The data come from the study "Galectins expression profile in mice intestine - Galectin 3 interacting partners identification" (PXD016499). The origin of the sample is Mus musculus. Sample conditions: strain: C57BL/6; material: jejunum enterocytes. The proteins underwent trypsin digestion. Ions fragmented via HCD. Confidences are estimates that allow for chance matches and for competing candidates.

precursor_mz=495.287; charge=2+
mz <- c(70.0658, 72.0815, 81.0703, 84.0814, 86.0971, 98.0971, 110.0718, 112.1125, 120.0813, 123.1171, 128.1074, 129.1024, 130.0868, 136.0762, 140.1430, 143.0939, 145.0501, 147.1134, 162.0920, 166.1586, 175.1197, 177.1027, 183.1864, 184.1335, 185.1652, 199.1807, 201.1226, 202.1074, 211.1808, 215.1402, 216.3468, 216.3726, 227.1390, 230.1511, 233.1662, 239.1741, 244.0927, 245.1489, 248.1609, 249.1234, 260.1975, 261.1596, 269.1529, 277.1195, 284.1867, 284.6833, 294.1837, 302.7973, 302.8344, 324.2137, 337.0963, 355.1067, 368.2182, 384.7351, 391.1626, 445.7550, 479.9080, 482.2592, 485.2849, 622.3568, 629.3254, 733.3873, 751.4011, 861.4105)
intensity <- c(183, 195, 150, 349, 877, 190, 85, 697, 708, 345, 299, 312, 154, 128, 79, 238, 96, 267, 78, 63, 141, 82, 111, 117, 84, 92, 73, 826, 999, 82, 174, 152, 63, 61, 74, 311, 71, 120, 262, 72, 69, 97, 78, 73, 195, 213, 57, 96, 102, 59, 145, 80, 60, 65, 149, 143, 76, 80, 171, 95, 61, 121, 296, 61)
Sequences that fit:
1. [Delta:H(2)C(2)]-VLENFLTK, probability 0.85
2. anything else, probability 0.15
Monoisotopic mass: 988.5593 Da
Share of listed intensity explained: 46%
Bond coverage: 6 of 7
Protein match: E3 ubiquitin/ISG15 ligase TRIM25 (Trim25, Q61510)
Protein positions: 445-452
Protein's organism: Mus musculus
Measured neutral mass: 988.559 Da
Order not shown by the fragments: V1-L2
Fragment ions:
imm(V): 72.08
imm(K-17): 84.08
imm(L/I): 86.10
a1: 98.10
imm(F): 120.08
y1-18: 129.10
y1-17: 130.09
y1: 147.11
a2: 211.18
y2-18: 230.15
b2: 239.17
y2: 248.16
b3: 368.22
int(ENF): 391.16
b4: 482.26
y5: 622.36
b5: 629.33
y6-18: 733.39
y6: 751.40